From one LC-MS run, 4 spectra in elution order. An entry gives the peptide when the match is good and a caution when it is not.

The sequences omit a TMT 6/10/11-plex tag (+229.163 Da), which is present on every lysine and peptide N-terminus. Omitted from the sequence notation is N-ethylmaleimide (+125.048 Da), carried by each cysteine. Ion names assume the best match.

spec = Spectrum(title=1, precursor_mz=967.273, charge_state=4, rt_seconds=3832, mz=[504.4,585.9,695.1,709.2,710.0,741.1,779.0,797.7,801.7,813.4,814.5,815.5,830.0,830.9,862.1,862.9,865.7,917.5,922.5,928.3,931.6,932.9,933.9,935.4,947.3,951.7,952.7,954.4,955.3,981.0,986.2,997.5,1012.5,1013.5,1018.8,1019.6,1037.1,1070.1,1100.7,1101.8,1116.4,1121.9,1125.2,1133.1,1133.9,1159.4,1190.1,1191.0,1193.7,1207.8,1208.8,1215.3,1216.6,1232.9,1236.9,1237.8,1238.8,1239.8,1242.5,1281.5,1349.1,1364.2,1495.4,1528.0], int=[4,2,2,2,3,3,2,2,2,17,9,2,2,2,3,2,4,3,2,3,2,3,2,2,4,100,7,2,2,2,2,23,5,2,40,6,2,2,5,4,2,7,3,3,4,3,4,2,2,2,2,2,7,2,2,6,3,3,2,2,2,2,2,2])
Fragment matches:
504.4  y2
813.4  y5
814.5  y5 isotope
865.7  y11(2+)
935.4  b6-NH3
1012.5  b14(2+)
1018.8  b21(3+)
1190.1  b17(2+)
Suggested sequence: AM(ox)EEMN(deam)GKDLEGENIEIVFAKPPDQK
Confidence in the match: 55%
Not ruled out: AMEEM(ox)NGKDLEGEN(deam)IEIVFAKPPDQK [15%]; AM(ox)EEMNGKDLEGEN(deam)IEIVFAKPPDQK [15%]; AM(ox)EEMNGKDLEGENIEIVFAKPPDQK with an M+1 precursor [10%]
Species: Mus musculus
Neutral mass: 3865.063 Da

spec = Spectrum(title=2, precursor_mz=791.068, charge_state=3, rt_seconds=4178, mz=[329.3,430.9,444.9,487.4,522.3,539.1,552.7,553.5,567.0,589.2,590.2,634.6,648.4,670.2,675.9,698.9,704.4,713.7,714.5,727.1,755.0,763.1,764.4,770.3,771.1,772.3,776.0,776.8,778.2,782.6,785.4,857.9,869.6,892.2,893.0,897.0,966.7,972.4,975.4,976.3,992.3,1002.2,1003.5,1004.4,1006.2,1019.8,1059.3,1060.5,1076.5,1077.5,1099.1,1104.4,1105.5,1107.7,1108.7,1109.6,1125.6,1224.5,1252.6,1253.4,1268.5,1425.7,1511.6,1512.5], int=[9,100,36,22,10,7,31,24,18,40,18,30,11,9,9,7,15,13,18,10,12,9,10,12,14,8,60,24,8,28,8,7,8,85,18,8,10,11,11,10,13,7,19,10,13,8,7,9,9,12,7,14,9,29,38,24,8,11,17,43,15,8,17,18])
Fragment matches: no ion series assigned
Suggested sequence: unassigned
Neutral mass: 2370.182 Da

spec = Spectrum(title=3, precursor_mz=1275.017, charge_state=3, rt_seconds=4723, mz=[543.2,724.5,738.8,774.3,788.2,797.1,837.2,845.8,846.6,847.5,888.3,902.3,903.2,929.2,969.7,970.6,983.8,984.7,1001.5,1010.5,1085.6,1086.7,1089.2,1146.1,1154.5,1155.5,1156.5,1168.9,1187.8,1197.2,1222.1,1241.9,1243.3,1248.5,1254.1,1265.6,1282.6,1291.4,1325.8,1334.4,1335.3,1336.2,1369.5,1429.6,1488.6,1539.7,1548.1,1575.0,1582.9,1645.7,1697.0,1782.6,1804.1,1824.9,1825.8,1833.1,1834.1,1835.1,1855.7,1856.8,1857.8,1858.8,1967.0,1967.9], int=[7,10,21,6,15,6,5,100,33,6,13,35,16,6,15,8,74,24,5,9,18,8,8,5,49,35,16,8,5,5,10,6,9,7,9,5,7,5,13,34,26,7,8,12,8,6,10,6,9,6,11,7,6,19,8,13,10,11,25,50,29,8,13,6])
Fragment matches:
543.2  b6(2+)
738.8  b10(2+)
788.2  b11(2+)
845.8  b12(2+)
902.3  b13(2+)
929.2  y17(2+)
983.8  b14(2+)
1001.5  y18-H2O(2+)
1010.5  y18(2+)
1085.6  b6
1086.7  b6 isotope
1154.5  y10
1155.5  y10 isotope
1197.2  b19(2+)
1265.6  y11-NH3
1282.6  y11
1325.8  b21-H2O(2+)
1334.4  b21(2+)
1369.5  y25(2+)
1429.6  y12
1548.1  y26(2+)
1575.0  b11
1582.9  b25(2+)
1697.0  y29(2+)
1824.9  b30(2+)
1856.8  y17
1857.8  y17 isotope
Suggested sequence: SIGIQKPVGHVDIYPN(deam)GGTFQPGCNIGEAIR with an M+1 precursor
Confidence in the match: 75%
Not ruled out: SIGIQKPVGHVDIYPNGGTFQPGCN(deam)IGEAIR with an M+1 precursor [10%]
Species: Mus musculus
Neutral mass: 3822.029 Da (M+1 peak)

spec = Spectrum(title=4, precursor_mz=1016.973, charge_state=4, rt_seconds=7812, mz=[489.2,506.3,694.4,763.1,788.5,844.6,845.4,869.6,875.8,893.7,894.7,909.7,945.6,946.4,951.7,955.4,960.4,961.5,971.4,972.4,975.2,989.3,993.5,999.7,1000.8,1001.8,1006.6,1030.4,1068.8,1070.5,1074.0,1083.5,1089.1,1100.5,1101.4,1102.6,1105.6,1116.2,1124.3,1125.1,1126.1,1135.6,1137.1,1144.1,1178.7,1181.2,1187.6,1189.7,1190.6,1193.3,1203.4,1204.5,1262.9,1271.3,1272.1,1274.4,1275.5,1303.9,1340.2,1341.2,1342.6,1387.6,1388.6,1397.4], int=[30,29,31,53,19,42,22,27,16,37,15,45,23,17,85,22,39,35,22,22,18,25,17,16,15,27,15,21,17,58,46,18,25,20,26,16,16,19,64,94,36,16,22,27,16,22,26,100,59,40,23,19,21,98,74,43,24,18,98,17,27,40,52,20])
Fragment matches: no ion series assigned
Suggested sequence: none found
Neutral mass: 4063.863 Da

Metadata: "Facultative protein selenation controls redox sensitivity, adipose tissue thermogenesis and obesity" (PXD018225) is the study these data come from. Sample species: Mus musculus. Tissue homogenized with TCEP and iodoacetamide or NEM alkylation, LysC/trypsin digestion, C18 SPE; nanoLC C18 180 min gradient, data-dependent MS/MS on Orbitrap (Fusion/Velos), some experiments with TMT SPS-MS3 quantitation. The enzyme used for digestion was trypsin. The peptide ions were fragmented by CID; the mass spectrometer was LTQ Orbitrap Velos. Expect fragment mass errors of up to 0.5 m/z.